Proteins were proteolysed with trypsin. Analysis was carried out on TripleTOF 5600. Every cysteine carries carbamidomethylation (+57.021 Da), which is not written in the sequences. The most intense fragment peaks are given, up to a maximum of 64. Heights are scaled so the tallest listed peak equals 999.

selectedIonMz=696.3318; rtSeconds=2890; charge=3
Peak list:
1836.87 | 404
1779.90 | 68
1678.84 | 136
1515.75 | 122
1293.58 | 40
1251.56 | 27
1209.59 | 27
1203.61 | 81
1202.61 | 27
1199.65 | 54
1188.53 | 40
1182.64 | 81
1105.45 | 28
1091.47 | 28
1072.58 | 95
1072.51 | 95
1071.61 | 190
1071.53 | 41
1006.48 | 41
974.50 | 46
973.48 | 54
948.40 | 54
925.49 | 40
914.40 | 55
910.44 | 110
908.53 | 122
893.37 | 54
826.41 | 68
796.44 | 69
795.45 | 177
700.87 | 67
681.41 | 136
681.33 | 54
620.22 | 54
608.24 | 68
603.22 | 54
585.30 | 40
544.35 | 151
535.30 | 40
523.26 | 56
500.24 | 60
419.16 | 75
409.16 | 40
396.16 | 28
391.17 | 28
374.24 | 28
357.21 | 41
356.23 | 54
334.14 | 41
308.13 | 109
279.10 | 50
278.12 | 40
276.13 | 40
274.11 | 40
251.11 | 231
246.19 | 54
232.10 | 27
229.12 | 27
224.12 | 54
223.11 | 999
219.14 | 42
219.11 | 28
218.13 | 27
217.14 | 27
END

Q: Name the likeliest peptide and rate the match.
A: SYGTYDSNQYLNHGLQVK, 0.99

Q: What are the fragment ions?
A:
a2: 223.11
y16: 1836.87
b2: 251.11
y9: 1071.61
y7: 795.45
y5: 544.35
y6: 681.41
y14: 1678.84
y8: 908.53
y13: 1515.75
y16-NH3^2: 910.44
b3: 308.13
y10-NH3: 1182.64
y12^2: 700.87
y10: 1199.65
int YD: 279.10
y3-NH3: 357.21
y3: 374.24

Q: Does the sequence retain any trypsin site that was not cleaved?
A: There are none.

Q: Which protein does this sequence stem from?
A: Uncharacterized protein (LOC110486287, A0A8C7Q0D7), residues 295 to 312.

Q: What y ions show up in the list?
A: y3, y5, y6, y7, y8, y9, y10, y12, y13, y14 and y16.

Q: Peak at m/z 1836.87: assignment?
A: The ion y16 gives the peak at m/z 1836.87; it corresponds to the last 16 residues (GTYDSNQYLNHGLQVK), charge 1+.